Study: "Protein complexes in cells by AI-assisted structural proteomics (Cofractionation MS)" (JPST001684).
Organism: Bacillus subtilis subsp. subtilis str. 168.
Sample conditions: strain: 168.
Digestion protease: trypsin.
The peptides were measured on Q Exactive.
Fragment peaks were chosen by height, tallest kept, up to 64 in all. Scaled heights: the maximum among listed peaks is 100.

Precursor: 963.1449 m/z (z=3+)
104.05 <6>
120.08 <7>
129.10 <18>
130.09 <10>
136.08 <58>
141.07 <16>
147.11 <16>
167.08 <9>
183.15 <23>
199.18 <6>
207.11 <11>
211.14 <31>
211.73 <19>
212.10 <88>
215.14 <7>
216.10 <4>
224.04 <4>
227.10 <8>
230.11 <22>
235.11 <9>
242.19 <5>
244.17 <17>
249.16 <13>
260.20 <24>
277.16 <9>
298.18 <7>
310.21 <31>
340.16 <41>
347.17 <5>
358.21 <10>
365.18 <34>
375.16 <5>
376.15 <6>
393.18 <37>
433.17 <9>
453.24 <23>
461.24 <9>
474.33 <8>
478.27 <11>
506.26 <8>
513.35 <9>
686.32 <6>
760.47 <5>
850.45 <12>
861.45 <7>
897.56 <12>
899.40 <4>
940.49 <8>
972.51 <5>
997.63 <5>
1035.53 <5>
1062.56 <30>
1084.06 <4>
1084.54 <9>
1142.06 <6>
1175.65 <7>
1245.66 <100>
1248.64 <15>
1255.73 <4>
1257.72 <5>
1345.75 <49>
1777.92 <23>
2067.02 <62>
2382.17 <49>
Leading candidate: GTAYITDVGMTGPYDGILGMDRETIIK
Certainty: highly likely
Mods: none
Calculated monoisotopic mass: 2886.4143 Da
Cleavages seen: 11 of 26
Protein match: 2',3'-cyclic-nucleotide 2'-phosphodiesterase (ymdB, O31775)
Location: 189-215
Protein's organism: Bacillus subtilis
Observed mass: 2886.413 Da
Labelled peaks:
104.05 <6> "M immonium"
120.08 <7> "unassigned"
129.10 <18> "y1-H2O+"
130.09 <10> "y1-NH3+"
136.08 <58> "Y immonium"
141.07 <16> "b2-H2O+"
147.11 <16> "y1+"
167.08 <9> "unassigned"
183.15 <23> "unassigned"
199.18 <6> "unassigned"
207.11 <11> "internal-AY-CO"
211.14 <31> "unassigned"
211.73 <19> "unassigned"
212.10 <88> "b3-H2O+"
215.14 <7> "internal-IT"
216.10 <4> "unassigned"
224.04 <4> "unassigned"
227.10 <8> "unassigned"
230.11 <22> "b3+"
235.11 <9> "internal-AY"
242.19 <5> "y2-H2O+"
244.17 <17> "unassigned"
249.16 <13> "internal-YI-CO"
260.20 <24> "y2+"
277.16 <9> "internal-YI"
298.18 <7> "unassigned"
310.21 <31> "unassigned"
340.16 <41> "unassigned"
347.17 <5> "unassigned"
358.21 <10> "unassigned"
365.18 <34> "a4+"
375.16 <5> "b4-H2O+"
376.15 <6> "internal-PYD"
393.18 <37> "b4+"
433.17 <9> "internal-GPYD"
453.24 <23> "unassigned"
461.24 <9> "unassigned"
474.33 <8> "y4+"
478.27 <11> "a5+"
506.26 <8> "b5+"
513.35 <9> "unassigned"
686.32 <6> "unassigned"
760.47 <5> "unassigned"
850.45 <12> "unassigned"
861.45 <7> "unassigned"
897.56 <12> "unassigned"
899.40 <4> "unassigned"
940.49 <8> "unassigned"
972.51 <5> "unassigned"
997.63 <5> "unassigned"
1035.53 <5> "unassigned"
1062.56 <30> "y9+"
1084.06 <4> "unassigned"
1084.54 <9> "unassigned"
1142.06 <6> "unassigned"
1175.65 <7> "y10+"
1245.66 <100> "unassigned"
1248.64 <15> "unassigned"
1255.73 <4> "unassigned"
1257.72 <5> "unassigned"
1345.75 <49> "y12+"
1777.92 <23> "y16+"
2067.02 <62> "y19+"
2382.17 <49> "y22+"